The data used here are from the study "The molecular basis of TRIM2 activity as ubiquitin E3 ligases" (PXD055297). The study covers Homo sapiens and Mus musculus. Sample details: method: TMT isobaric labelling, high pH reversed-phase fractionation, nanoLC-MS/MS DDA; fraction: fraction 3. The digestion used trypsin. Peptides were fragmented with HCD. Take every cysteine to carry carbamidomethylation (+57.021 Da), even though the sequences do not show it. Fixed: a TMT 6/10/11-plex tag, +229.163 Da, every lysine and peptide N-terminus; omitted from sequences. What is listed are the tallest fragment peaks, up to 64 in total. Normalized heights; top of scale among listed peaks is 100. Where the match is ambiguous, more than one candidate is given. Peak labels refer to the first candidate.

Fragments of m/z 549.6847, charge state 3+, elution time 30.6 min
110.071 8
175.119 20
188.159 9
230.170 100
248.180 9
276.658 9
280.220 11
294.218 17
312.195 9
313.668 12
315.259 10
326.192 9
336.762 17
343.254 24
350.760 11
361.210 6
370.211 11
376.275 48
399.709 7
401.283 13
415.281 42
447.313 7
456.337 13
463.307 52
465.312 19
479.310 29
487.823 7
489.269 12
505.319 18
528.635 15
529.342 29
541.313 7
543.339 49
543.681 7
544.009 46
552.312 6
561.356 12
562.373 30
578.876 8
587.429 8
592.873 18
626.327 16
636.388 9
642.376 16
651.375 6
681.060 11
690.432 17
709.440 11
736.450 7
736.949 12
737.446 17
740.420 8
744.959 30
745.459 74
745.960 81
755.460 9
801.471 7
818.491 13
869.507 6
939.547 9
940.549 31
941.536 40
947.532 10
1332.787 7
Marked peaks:
376.275 y_1 +K
463.307 y_2 +S
562.373 y_3 +V
690.432 y_4 +Q
818.491 y_5 +Q
947.532 y_6 +E
587.429 b_1 +K
294.218 b_1^2
350.760 b_2^2 +I
415.281 b_3^2 +E
479.310 b_4^2 +Q
543.339 b_5^2 +Q
592.873 b_6^2 +V
636.388 b_7^2 +S
801.471 y_5-NH3
543.681 prec-H2O^3
544.009 prec-NH3^3
230.170 whole tag
First choice: KIEQQVSK
Chance of being right: 99%
Modified residues: only the fixed ones; Molecular formula: C65[13C]12H134N15[15N]3O20; Theoretical neutral mass: 1646.0335 Da; Precursor mass error: -0.8 ppm; Explained intensity: 41%; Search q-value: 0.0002; Measured neutral mass: 1646.032 Da; Order not fixed by the main ion series: none